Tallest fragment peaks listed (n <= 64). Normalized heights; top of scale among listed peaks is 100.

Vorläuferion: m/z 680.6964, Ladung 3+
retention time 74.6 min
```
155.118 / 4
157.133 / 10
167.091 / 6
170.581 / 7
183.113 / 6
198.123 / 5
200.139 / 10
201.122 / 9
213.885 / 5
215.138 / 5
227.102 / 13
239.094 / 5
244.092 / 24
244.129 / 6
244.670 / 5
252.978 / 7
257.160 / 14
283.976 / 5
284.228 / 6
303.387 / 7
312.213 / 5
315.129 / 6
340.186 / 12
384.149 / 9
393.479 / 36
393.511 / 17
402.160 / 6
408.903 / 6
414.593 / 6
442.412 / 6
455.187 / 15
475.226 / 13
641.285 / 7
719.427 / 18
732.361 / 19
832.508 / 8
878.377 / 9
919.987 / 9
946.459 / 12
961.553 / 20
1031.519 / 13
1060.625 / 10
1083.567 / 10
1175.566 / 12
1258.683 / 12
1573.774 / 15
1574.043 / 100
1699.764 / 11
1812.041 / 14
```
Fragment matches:
719.43,y7
832.51,y8 +L
961.55,y9 +E
1060.63,y10 +V
244.09,b2 +[Carbamidomethyl]-AD
315.13,b3 +A
402.16,b4 +S
641.29,b7 +APA
384.15,b4-H2O
455.19,b5-H2O
340.19,int. PEI
Call: [Carbamidomethyl]-ADASAPAPEIVELTSASILK
How sure: 40%
Competing matches: another sequence or form (prob. 60%)

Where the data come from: The material is from Schistosoma mansoni. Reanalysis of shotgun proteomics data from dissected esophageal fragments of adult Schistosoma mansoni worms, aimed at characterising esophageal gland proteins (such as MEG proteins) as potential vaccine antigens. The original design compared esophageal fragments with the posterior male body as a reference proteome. Recorded for this sample: material: esophageal fragment of adult worm; time: adult, 45 days after mouse infection. Peptides were generated by digestion with trypsin. Instrument: Q Exactive HF.